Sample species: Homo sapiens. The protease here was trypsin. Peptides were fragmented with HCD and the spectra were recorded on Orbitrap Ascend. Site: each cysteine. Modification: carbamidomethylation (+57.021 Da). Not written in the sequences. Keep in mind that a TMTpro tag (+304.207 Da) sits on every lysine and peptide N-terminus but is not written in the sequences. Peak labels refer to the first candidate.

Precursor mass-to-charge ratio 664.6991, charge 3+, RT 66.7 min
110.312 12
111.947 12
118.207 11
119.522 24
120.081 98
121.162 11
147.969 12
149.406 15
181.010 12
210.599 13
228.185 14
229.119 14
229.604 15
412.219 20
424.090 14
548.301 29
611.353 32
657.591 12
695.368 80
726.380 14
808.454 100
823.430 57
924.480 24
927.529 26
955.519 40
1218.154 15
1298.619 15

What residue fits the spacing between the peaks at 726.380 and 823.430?
The step is 97.050; proline (P) has residue mass 97.053 and matches it.

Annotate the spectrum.
y(2) at 611.353; y(3) at 726.380; y(4) at 823.430; y(4)++ at 412.219; y(5) at 924.480; b(2) at 548.301; b(3) at 695.368; b(4) at 808.454; b(5) at 955.519; a(5) at 927.529; imm. F at 120.081

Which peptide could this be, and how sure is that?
{"ENFLFLTPDCK": 0.99}

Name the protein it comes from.
Kininogen-1 (KNG1, P01042), residues 209 to 219.

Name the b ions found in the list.
b2, b3, b4 and b5.